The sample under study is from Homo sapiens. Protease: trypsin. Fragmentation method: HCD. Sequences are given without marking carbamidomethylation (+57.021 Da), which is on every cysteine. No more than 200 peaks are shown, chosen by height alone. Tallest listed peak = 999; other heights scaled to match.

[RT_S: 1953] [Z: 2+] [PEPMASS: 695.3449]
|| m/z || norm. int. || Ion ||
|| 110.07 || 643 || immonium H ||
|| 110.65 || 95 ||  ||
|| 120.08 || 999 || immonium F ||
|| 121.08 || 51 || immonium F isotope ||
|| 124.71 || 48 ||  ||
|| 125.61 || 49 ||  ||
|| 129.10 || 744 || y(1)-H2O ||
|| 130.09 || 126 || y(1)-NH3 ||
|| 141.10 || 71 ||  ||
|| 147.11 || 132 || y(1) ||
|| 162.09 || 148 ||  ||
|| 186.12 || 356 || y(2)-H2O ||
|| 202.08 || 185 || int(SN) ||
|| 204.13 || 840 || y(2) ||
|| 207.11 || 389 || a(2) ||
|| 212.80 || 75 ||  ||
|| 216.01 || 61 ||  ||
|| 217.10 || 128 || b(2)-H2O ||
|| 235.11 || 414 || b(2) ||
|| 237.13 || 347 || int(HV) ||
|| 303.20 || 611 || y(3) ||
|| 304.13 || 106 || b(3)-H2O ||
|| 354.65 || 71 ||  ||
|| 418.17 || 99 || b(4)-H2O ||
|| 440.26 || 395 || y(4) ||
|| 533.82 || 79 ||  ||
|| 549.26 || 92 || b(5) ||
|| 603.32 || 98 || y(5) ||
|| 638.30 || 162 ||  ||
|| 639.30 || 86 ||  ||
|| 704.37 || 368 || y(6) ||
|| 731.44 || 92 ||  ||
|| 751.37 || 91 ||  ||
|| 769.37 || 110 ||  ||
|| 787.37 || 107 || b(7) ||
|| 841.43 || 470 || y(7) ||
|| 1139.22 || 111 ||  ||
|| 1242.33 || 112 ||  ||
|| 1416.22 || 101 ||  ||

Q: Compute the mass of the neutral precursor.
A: Mass (neutral) 1388.675 Da, computed as (m/z − 1.00728) × 2.

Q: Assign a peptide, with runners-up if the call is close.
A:
- FSSNIHTYHVGK: 99%